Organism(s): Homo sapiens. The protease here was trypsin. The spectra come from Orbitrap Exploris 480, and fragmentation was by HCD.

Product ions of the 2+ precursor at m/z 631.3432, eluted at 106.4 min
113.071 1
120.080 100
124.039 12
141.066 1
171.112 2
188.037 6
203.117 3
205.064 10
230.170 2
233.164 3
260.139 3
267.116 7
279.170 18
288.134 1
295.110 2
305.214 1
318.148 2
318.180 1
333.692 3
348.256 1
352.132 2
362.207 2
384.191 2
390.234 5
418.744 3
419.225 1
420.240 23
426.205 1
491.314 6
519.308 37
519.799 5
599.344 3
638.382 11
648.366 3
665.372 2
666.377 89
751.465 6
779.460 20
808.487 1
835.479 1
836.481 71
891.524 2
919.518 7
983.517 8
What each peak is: 120.080 imm F, 171.112 int. LG, 205.064 int. GM[+15.9949], 267.116 int. M[+15.9949]F-CO, 279.170 y(2), 295.110 int. M[+15.9949]F, 305.214 tag ion, 318.148 int. LGM[+15.9949], 318.180 int. FLG, 352.132 int. GM[+15.9949]F, 362.207 y(3)-CH4SO, 419.225 y(4)-CH4SO, 420.240 b(1), 426.205 y(3), 491.314 a(2), 519.308 b(2), 599.344 prec-CH4SO^2+, 638.382 a(3), 648.366 b(3)-H2O, 666.377 b(3), 751.465 a(4), 779.460 b(4), 808.487 a(5), 836.481 b(5), 919.518 b(6)-CH4SO, 983.517 b(6)
Putative peptide: [+304.2071]-DVFLGM[+15.9949]FL (prob. 0.99)
Molecular formula: C54[13C]7H93N9[15N]2O15S
Theoretical neutral mass: 1260.6749 Da
Precursor mass error: -2.4 ppm
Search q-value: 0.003
Species: Homo sapiens
Observed mass: 1260.672 Da
Termini: one end was not made by the enzyme
Residues the ladder does not order: F7-L8